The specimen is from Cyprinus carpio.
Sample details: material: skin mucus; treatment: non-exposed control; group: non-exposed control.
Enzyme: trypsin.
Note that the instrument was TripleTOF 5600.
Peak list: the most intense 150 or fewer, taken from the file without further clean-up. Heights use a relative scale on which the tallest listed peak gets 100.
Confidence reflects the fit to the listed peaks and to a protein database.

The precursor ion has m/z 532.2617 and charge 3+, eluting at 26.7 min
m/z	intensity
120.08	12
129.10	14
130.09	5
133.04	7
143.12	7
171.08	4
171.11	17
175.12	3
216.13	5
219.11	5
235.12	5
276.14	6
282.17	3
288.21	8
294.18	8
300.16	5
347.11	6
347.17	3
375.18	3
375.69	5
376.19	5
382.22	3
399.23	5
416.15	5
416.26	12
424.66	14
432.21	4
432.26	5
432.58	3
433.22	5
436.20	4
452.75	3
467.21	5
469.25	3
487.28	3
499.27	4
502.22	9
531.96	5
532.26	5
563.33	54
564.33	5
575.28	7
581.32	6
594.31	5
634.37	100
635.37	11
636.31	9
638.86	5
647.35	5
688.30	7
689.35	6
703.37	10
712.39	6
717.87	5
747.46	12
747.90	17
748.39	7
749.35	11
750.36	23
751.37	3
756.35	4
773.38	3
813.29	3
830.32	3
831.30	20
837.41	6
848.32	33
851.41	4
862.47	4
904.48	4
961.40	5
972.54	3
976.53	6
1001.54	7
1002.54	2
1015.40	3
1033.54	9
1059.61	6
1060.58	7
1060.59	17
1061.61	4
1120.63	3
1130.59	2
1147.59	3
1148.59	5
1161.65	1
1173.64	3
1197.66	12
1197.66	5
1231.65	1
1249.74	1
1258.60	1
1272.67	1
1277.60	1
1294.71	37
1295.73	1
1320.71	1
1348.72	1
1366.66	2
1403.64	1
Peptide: C[Carbamidomethyl]GESKGNDIAFQIR
Estimated probability: 99%
Other possibilities: none
Chemical formula: C66H107N21O23S
Monoisotopic mass: 1593.7569 Da
Error: +4.0 ppm
Intensity explained: 48%
Backbone bonds with an ion: 13 of 13
Neutral mass: 1593.763 Da
Peak assignments:
  120.08 Imm-F
  133.04 a1
  175.12 y1
  219.11 int AF
  282.17 y4(2+)
  288.21 y2
  300.16 int DIA
  347.11 b3
  347.17 int AFQ
  416.15 b8-NH3(2+)
  416.26 y3
  424.66 b8(2+)
  532.26 prec(3+)
  563.33 y4
  564.33 y4 isotope
  581.32 y10(2+)
  634.37 y5
  635.37 y5 isotope
  689.35 y12(2+)
  717.87 y13(2+)
  747.46 y6
  830.32 b8-H2O
  831.30 b8-NH3
  848.32 b8
  862.47 y7
  961.40 b9
  976.53 y8
  1015.40 b10-NH3
  1033.54 y9
  1161.65 y10
  1231.65 y11-NH3
  1403.64 b13-NH3